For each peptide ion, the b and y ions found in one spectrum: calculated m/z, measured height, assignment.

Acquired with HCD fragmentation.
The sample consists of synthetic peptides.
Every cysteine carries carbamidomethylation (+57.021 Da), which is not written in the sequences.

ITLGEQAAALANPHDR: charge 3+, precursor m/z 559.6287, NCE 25
175.119; 3% (y1)
215.139; 31% (b2)
262.632; 3% (y4(2+))
290.146; 3% (y2)
319.654; 2% (y5(2+))
355.172; 2% (y6(2+))
411.714; 3% (y7(2+))
447.233; 4% (y8(2+))
482.752; 7% (y9(2+))
518.270; 7% (y10(2+))
524.258; 19% (y4)
582.299; 12% (y11(2+))
638.300; 15% (y5)
642.346; 2% (b6)
646.821; 8% (y12(2+))
675.331; 66% (y13(2+))
709.338; 18% (y6)
713.383; 2% (b7)
731.873; 100% (y14(2+))
782.397; 41% (y15(2+))
784.420; 2% (b8)
822.422; 11% (y7)
855.457; 5% (b9)
893.459; 13% (y8)
964.496; 9% (y9)
1035.533; 4% (y10)

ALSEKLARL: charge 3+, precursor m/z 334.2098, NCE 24
185.128; 6% (b2)
288.203; 1% (y2)
300.713; 13% (y5(2+))
359.240; 12% (y3)
365.235; 4% (y6(2+))
408.751; 100% (y7(2+))
465.293; 33% (y8(2+))
472.324; 22% (y4)
600.419; 15% (y5)
729.462; 2% (y6)
816.494; 2% (y7)

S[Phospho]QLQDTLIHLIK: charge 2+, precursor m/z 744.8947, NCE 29
147.113; 25% (y1)
260.197; 19% (y2)
296.064; 30% (b2)
373.281; 19% (y3)
409.148; 22% (b3)
510.340; 49% (y4)
537.207; 3% (b4)
540.824; 7% (y9(2+))
597.366; 40% (y10(2+))
623.424; 18% (y5)
652.234; 1% (b5)
661.396; 6% (y11(2+))
736.508; 13% (y6)
837.556; 25% (y7)
866.366; 1% (b7)
952.583; 61% (y8)
1080.641; 100% (y9)
1116.509; 4% (b9)
1193.725; 26% (y10)
1229.593; 4% (b10)
1342.677; 6% (b11)

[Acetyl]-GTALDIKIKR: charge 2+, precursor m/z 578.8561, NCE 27
175.119; 56% (y1)
201.087; 33% (b2)
272.124; 100% (b3)
303.214; 15% (y2)
329.242; 14% (y5(2+))
385.208; 26% (b4)
386.756; 12% (y6(2+))
416.298; 40% (y3)
443.298; 30% (y7(2+))
478.816; 43% (y8(2+))
500.235; 27% (b5)
529.340; 18% (y9(2+))
544.393; 45% (y4)
613.319; 10% (b6)
657.477; 48% (y5)
772.504; 90% (y6)
854.498; 15% (b8)
885.588; 55% (y7)
956.625; 16% (y8)
982.593; 18% (b9)

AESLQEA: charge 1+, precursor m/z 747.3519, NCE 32
201.087; 96% (b2)
288.119; 100% (b3)
347.156; 26% (y3)
401.203; 20% (b4)
529.262; 20% (b5)

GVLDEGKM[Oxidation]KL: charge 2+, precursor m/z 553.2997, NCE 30
132.102; 4% (y1)
157.097; 35% (b2)
260.197; 10% (y2)
270.181; 18% (b3)
361.199; 5% (y6(2+))
385.208; 11% (b4)
407.232; 9% (y3)
418.713; 18% (y7(2+))
475.255; 100% (y8(2+))
487.752; 10% (b9(2+))
514.251; 5% (b5)
524.789; 5% (y9(2+))
592.349; 21% (y5)
699.367; 4% (b7)
721.391; 29% (y6)
836.418; 54% (y7)
846.403; 6% (b8)
949.502; 39% (y8)